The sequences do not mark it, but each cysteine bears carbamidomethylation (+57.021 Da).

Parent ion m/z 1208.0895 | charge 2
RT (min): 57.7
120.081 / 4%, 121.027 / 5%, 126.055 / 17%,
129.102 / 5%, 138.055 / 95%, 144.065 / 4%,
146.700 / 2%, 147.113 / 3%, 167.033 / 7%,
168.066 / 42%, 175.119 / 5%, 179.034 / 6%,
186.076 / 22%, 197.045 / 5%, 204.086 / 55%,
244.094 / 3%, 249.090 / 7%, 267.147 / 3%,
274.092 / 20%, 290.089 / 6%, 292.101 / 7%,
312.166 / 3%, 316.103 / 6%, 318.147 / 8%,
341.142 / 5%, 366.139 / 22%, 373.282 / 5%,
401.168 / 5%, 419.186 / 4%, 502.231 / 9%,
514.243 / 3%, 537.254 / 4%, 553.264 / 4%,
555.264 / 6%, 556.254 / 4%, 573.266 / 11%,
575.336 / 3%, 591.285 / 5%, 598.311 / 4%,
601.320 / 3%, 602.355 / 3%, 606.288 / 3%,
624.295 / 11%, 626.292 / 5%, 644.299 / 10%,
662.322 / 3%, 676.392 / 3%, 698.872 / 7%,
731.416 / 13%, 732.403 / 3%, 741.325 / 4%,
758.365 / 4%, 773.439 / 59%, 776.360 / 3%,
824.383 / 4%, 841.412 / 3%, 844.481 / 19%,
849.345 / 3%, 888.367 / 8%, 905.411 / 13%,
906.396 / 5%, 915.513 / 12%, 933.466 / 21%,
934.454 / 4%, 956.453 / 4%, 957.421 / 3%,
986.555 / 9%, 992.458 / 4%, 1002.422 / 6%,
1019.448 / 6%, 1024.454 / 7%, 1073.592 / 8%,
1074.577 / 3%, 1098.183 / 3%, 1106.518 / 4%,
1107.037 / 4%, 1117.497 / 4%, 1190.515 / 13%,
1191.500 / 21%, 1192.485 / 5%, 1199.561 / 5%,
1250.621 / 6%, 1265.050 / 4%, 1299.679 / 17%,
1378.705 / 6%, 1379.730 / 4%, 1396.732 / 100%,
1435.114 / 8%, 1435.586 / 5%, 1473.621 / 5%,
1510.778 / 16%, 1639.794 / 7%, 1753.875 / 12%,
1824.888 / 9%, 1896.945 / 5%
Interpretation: GIM(+15.99)TTAANENPPESAAAPTSDLLK
P(correct): 99%
Monoisotopic mass: 2414.1635 Da
Matched intensity: 43%
Bond coverage: 16 of 23
Order taken from the database: G1-M3, T4-A6, P12-E13, S20-D21
Labelled peaks:
129.102	y1-H2O
147.113	y1
244.094	int NE
249.090	int M(+15.99)T
318.147	b3
373.282	y3
401.168	int PTSD
502.231	b5-H2O
553.264	int PPESAA
573.266	b6-H2O
575.336	y5
591.285	b6
644.299	b7-H2O
662.322	b7
676.392	y6
698.872	y14^2
758.365	b8-H2O
773.439	y7
776.360	b8
841.412	b9-CH4SO
844.481	y8
888.367	b9-NH3
905.411	b9
915.513	y9
986.555	y10
1002.422	b10-NH3
1019.448	b10
1073.592	y11
1199.561	precursor-NH3^2
1299.679	y13
1378.705	y14-H2O
1379.730	y14-NH3
1396.732	y14
1510.778	y15
1639.794	y16
1753.875	y17
1824.888	y18

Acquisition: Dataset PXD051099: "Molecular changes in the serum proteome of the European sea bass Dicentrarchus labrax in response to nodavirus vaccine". The sample originates from Dicentrarchus labrax. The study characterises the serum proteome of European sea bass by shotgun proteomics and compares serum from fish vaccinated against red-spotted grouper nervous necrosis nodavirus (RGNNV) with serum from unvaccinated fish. Experimental condition: material: blood serum. Enzyme used for proteolysis: trypsin. The spectra were recorded on Orbitrap Exploris 480.